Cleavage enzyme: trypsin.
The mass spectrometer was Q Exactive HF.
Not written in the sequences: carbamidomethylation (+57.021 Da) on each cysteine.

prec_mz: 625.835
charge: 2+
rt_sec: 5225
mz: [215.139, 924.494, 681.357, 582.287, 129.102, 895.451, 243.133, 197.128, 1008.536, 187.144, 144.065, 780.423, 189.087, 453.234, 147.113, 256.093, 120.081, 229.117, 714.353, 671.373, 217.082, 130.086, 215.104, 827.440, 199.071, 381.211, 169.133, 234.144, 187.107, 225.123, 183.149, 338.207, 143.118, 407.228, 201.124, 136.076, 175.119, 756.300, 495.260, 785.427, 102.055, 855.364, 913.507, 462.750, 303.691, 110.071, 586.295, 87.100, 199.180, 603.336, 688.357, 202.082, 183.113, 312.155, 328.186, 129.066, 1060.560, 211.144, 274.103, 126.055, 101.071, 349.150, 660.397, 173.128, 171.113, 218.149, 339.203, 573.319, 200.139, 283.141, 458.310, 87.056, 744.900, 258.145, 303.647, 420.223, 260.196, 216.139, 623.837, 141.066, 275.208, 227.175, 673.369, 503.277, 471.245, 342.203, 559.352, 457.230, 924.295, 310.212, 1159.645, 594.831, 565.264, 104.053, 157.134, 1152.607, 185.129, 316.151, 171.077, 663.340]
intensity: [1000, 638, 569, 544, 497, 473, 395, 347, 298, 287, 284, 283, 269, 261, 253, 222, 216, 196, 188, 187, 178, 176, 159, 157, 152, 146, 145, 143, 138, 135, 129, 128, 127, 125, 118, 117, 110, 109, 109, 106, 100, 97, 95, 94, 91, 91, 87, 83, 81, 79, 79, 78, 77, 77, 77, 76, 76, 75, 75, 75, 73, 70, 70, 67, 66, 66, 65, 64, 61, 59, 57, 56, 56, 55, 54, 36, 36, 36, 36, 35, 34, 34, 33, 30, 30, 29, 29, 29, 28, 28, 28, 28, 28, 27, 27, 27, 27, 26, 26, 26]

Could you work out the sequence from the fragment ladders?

Precursor m/z 625.835, charge 2+, neutral mass 1249.655 Da.

y series | from C-terminus | start H2O + H+ (19.018):
y1 147.113: +128.095 = K
y2 234.144: +87.031 = S
y3 381.211: +147.067 = F
y4 495.260: +114.049 = N
y5 582.287: +87.027 = S
y6 681.357: +99.070 = V
y7 780.423: +99.066 = V
y8 895.451: +115.028 = D
y9 1008.536: +113.085 = L/I
What is left from the last y ion to MH+: 242.13 = a gap that fits E + L/I, or K + N (order open)

In the b series, reading runs from the N-terminus and begins at a proton (1.007):
b2 243.133: +242.126 = a gap that fits E + L/I, or K + N (order open)
b4 471.245: +228.112 = a gap that fits D + L/I, or E + V, or M + P (order open)

Combined: [242.126]LDVVSNFSK. These steps give only the mass of each gap. I and L are not distinguished.

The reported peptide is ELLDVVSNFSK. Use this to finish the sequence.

242.126: EL, 242.127 by calculation
The whole peptide comes to 1249.655 Da, against 1249.655 measured.

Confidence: very strong, 99%
Matched peaks: 87.056 is imm N, 102.055 is a1+, 120.081 is imm F, 129.102 is y1-H2O+, 130.086 is y1-NH3+, 147.113 is y1+, 215.139 is a2+, 216.139 is a2+ isotope, 225.123 is b2-H2O+, 234.144 is y2+, 243.133 is b2+, 338.207 is b3-H2O+, 342.203 is int(LLD), 349.150 is int(SNF), 381.211 is y3+, 453.234 is b4-H2O+, 471.245 is b4+, 495.260 is y4+, 565.264 is y5-NH3+, 582.287 is y5+, 663.340 is y6-H2O+, 681.357 is y6+, 780.423 is y7+, 895.451 is y8+, 1008.536 is y9+
Further peaks fit a co-eluting peptide: VDIPLQTYFR (2+, m/z 626.34): 175.119 is y1+, 215.104 is b2+, 328.186 is b3+, 586.295 is y4+, 714.353 is y5+, 827.440 is y6+, 924.494 is y7+, 1152.607 is y9+